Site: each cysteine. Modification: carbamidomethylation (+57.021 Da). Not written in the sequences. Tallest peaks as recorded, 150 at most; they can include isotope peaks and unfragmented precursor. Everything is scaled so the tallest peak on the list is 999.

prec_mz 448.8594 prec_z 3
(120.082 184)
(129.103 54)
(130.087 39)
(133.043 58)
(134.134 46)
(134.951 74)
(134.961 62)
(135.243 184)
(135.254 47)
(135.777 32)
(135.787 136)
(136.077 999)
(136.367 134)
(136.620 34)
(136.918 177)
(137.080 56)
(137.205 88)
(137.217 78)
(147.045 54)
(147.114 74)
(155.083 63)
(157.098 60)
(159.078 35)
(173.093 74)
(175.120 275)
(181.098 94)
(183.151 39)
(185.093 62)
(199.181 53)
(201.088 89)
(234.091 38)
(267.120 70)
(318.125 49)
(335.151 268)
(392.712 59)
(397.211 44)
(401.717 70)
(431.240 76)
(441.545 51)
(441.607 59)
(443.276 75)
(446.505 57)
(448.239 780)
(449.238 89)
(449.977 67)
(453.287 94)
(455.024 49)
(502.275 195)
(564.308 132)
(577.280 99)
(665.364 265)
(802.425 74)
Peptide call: AEMYTGDEICR
How sure: 0.90
Molecular formula: C54H85N15O21S2 | Bond coverage: 4 of 10 | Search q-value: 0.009 | Measured neutral mass: 1343.556 Da | Order not fixed by the main ion series: A1-E2, M3-D7, E8-I9
Marked peaks:
imm C(cam)	133.043
imm Y	136.077
a2	173.093
y1	175.120
b2	201.088
y2-NH3	318.125
y2	335.151
y4	577.280

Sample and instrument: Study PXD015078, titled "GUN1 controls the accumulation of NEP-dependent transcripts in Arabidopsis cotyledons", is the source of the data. Sample origin: Arabidopsis thaliana. Enzyme used for proteolysis: trypsin. Recorded on Q Exactive.